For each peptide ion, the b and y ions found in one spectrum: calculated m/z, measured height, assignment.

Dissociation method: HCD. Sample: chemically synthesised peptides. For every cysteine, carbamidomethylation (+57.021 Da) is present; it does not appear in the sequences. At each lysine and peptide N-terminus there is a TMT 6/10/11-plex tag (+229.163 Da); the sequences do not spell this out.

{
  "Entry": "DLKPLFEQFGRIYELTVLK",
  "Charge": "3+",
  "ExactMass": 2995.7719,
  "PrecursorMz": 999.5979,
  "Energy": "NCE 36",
  "moz": [345.197, 376.276, 408.273, 458.281, 489.360, 513.342, 586.876, 588.428, 651.397, 689.476, 715.426, 784.474, 788.961, 802.560, 815.539, 817.471, 848.503, 895.522, 913.025, 931.603, 986.559, 1033.596, 1091.627, 1094.666, 1098.117, 1154.659, 1172.744, 1205.183, 1207.750, 1254.717, 1270.256, 1301.787, 1311.259, 1326.798, 1420.873],
  "height": [230, 470, 20, 100, 270, 20, 30, 100, 60, 150, 130, 50, 60, 150, 430, 30, 230, 150, 60, 70, 40, 30, 559, 150, 140, 50, 40, 100, 90, 100, 60, 130, 140, 130, 999],
  "assignment": ["b1", "y1", "b3^2+", "b2", "y2", "b5^2+", "b6^2+", "y3", "b7^2+", "y4", "b8^2+", "y11^2+", "b9^2+", "y5", "b3", "b10^2+", "y12^2+", "b11^2+", "y13^2+", "y6", "y14^2+", "b13^2+", "y16^2+", "y7", "b14^2+", "b15^2+", "b6", "b16^2+", "y8", "b17^2+", "y17^2+", "b7", "b18^2+", "y18^2+", "y10"]
}

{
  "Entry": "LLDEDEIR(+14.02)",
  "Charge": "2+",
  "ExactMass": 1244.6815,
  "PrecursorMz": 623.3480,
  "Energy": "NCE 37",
  "moz": [189.135, 302.219, 343.254, 431.261, 456.338, 546.288, 571.365, 675.331, 700.408, 790.358, 815.435, 903.442, 944.477, 1057.562],
  "height": [729, 999, 380, 490, 160, 110, 410, 300, 120, 90, 539, 180, 480, 60],
  "assignment": ["y1", "y2", "b1", "y3", "b2", "y4", "b3", "y5", "b4", "y6", "b5", "y7", "b6", "b7"]
}

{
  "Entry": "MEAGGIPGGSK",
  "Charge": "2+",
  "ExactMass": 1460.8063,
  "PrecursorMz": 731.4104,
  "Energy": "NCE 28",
  "moz": [337.705, 361.211, 376.276, 463.308, 490.253, 561.290, 577.351, 618.312, 674.403, 675.333, 787.488, 788.417, 844.509, 901.530, 942.492, 972.568, 1086.545, 1101.610],
  "height": [10, 140, 60, 20, 210, 100, 30, 50, 999, 120, 30, 629, 50, 90, 10, 90, 20, 50],
  "assignment": ["y5^2+", "b1", "y1", "y2", "b2", "b3", "y4", "b4", "y5", "b5", "y6", "b6", "y7", "y8", "b8", "y9", "b10", "y10"]
}